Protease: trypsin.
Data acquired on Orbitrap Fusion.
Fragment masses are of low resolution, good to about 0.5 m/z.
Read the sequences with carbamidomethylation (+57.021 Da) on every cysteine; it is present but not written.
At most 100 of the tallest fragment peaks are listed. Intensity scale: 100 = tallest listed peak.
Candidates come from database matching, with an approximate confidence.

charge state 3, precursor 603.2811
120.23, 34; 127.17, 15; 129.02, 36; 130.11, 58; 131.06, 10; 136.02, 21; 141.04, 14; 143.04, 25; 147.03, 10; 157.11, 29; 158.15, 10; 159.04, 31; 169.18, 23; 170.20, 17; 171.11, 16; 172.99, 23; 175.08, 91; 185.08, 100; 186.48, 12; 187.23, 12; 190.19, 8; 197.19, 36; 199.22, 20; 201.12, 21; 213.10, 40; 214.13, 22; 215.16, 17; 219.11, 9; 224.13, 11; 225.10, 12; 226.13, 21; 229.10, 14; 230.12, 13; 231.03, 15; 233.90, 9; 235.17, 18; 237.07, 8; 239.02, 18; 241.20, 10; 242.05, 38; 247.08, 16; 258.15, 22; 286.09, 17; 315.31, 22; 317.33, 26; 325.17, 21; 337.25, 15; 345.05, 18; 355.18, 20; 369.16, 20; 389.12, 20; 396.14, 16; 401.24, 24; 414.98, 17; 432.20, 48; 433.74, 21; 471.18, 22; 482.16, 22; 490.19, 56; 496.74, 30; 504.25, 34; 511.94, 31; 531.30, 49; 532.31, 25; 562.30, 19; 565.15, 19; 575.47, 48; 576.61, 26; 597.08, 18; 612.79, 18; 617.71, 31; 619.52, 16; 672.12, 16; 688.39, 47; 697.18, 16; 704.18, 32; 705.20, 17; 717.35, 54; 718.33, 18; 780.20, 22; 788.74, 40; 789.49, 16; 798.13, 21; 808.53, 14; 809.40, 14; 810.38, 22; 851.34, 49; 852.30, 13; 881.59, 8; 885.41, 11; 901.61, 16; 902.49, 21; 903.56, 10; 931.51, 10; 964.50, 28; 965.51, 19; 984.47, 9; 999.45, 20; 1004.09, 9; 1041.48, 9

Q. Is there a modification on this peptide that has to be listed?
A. None.

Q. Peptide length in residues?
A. Residue count: 18.

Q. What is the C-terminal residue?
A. Arginine (R)

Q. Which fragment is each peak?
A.
175.08,y1
432.20,y3
496.74,y9(2+)
704.18,y13(2+)
798.13,y15(2+)
345.05,b4
157.11,y1-H2O
159.04,imm. W

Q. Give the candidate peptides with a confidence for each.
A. GGVMGDIDAMGVAMAAWR [very high, 99%]

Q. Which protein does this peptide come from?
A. Pyrimidine-nucleoside phosphorylase (MSMEG_1675, A0QT13), residues 322 to 339.

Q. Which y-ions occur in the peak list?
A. y1, y3, y9, y13 and y15.